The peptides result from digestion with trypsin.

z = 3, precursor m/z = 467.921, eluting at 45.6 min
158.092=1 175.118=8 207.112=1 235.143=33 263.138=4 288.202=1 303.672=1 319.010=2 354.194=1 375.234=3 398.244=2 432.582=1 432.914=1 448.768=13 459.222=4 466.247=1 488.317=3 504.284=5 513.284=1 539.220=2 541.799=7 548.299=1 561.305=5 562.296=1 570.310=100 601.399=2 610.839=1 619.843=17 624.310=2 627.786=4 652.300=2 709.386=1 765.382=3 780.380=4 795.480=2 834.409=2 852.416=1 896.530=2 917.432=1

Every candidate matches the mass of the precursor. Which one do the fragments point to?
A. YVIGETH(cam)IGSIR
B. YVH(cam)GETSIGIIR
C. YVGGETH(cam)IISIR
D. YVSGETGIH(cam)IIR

C, that is, YVGGETH(cam)IISIR. Ion matches (b and y): 7 for A, 5 for B, 14 for C and 5 for D.

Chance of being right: 90%
Ion assignments: y1-NH3+ = 158.09 | y1+ = 175.12 | a2+ = 235.14 | b2+ = 263.14 | y2+ = 288.20 | y3+ = 375.23 | y6++ = 398.24 | y7++ = 448.77 | y4+ = 488.32 | y8-H2O++ = 504.28 | y8++ = 513.28 | y9++ = 541.80 | y10-H2O++ = 561.31 | y10++ = 570.31 | y5+ = 601.40 | y11-H2O++ = 610.84 | y11++ = 619.84 | y6+ = 795.48 | y7+ = 896.53